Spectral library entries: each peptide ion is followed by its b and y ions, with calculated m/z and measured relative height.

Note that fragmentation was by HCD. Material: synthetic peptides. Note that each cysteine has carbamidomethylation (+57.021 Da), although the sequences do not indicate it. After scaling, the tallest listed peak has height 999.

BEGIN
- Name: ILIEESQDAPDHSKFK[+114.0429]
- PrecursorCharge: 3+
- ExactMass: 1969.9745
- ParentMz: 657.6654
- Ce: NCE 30
M/Z rel_int ion
227.175 839 b2
261.156 240 y1
340.259 50 b3
380.709 30 y5(2+)
408.224 220 y2
469.302 30 b4
486.749 100 y7(2+)
522.267 160 y8(2+)
536.319 80 y3
579.781 60 y9(2+)
623.351 140 y4
643.810 70 y10(2+)
687.326 390 y11(2+)
751.847 430 y12(2+)
760.410 120 y5
816.368 809 y13(2+)
872.910 999 y14(2+)
875.437 40 y6
929.453 210 y15(2+)
972.490 450 y7
1043.527 170 y8
1158.554 130 y9
1373.644 40 y11
1502.687 30 y12
END

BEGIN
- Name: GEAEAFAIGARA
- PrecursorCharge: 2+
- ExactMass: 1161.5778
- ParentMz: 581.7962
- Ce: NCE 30
M/Z rel_int ion
187.071 559 b2
246.156 60 y2
258.108 470 b3
317.193 80 y3
374.215 699 y4
387.151 140 b4
458.188 100 b5
487.299 509 y5
558.336 819 y6
605.257 50 b6
676.294 60 b7
705.404 999 y7
776.441 809 y8
789.378 10 b8
905.484 280 y9
976.521 250 y10
END

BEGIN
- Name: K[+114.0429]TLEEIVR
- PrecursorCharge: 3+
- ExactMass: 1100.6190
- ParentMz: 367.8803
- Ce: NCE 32
M/Z rel_int ion
175.119 759 y1
194.139 30 y3(2+)
274.187 679 y2
344.193 180 b2
387.271 719 y3
457.277 220 b3
516.314 999 y4
586.320 70 b4
645.357 969 y5
715.362 40 b5
758.441 100 y6
859.488 40 y7
END

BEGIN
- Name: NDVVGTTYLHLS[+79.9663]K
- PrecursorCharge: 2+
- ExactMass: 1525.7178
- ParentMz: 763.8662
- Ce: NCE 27
M/Z rel_int ion
147.113 50 y1
230.077 500 b2
314.111 30 y2
329.146 999 b3
428.214 180 b4
485.235 30 b5
550.263 20 y9(2+)
564.254 80 y4
599.797 40 y10(2+)
607.314 20 b11(2+)
677.338 50 y5
706.845 50 y12(2+)
840.402 50 y6
941.449 70 y7
1042.497 90 y8
1099.518 470 y9
1198.587 340 y10
1297.655 40 y11
END

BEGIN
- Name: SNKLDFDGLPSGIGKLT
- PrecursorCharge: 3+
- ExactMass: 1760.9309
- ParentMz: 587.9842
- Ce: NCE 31
M/Z rel_int ion
120.066 50 y1
202.082 20 b2
233.150 40 y2
330.177 20 b3
361.245 30 y3
386.732 999 y8(2+)
418.266 100 y4
439.206 30 b8(2+)
443.261 60 b4
531.350 20 y5
558.288 40 b5
588.372 140 y6
675.404 170 y7
705.357 20 b6
772.456 390 y8
820.384 30 b7
877.405 220 b8
990.489 130 b9
END

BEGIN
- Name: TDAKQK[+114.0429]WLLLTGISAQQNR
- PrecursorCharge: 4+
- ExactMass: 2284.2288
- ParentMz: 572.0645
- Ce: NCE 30
M/Z rel_int ion
175.119 90 y1
217.082 150 b2
273.143 110 y4(2+)
288.119 50 b3
289.162 160 y2
308.662 90 y5(2+)
352.178 110 y6(2+)
393.709 20 b6(2+)
408.720 20 y7(2+)
416.214 10 b4
417.220 549 y3
486.749 30 b7(2+)
487.754 20 y9(2+)
490.609 10 b12(3+)
543.291 100 b8(2+)
544.273 70 b5
545.279 819 y4
557.314 40 b14(3+)
599.833 170 b9(2+)
600.838 50 y11(2+)
616.316 509 y5
656.375 140 b10(2+)
657.380 60 y12(2+)
690.392 40 y17(3+)
703.348 999 y6
706.898 110 b11(2+)
735.409 380 b12(2+)
786.410 50 b6
791.951 90 b13(2+)
816.432 50 y7
835.467 40 b14(2+)
873.454 80 y8
972.490 40 b7
974.501 60 y9
1085.574 60 b8
1198.658 50 b9
END

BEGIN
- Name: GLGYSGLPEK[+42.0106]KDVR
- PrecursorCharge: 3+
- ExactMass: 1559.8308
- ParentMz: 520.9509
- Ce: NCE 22
M/Z rel_int ion
171.113 90 b2
228.134 20 b3
274.187 40 y2
391.198 10 b4
457.259 20 y7(2+)
478.230 10 b5
542.311 50 y9(2+)
585.828 190 y10(2+)
667.359 80 y11(2+)
695.870 999 y12(2+)
913.510 10 y7
END

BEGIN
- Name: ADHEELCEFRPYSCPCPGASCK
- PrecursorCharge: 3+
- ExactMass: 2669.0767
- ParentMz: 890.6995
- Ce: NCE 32
M/Z rel_int ion
147.113 300 y1
307.143 549 y2
324.130 899 b3
394.175 599 y3
453.173 490 b4
465.213 170 y4
522.234 140 y5
582.215 440 b5
619.287 999 y6
644.275 140 b10(2+)
695.299 240 b6
770.329 110 y13(2+)
774.333 60 b12(2+)
779.317 60 y7
843.863 200 y14(2+)
855.330 170 b7
876.370 370 y8
897.864 100 b14(2+)
984.373 110 b8
988.400 270 y16(2+)
1036.401 70 y9
1044.942 230 y17(2+)
1103.443 60 b18(2+)
1109.463 280 y18(2+)
1123.433 80 y10
1131.441 80 b9
1173.984 290 y19(2+)
1287.542 60 b10
1383.549 120 y12
END

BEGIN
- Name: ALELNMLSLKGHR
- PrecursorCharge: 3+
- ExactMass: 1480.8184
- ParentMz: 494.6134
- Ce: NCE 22
M/Z rel_int ion
185.128 160 b2
314.171 50 b3
349.209 20 y6(2+)
369.199 10 y3
471.271 70 y8(2+)
528.293 110 y9(2+)
584.835 280 y10(2+)
585.831 40 b11(2+)
649.356 999 y11(2+)
697.410 10 y6
705.898 30 y12(2+)
END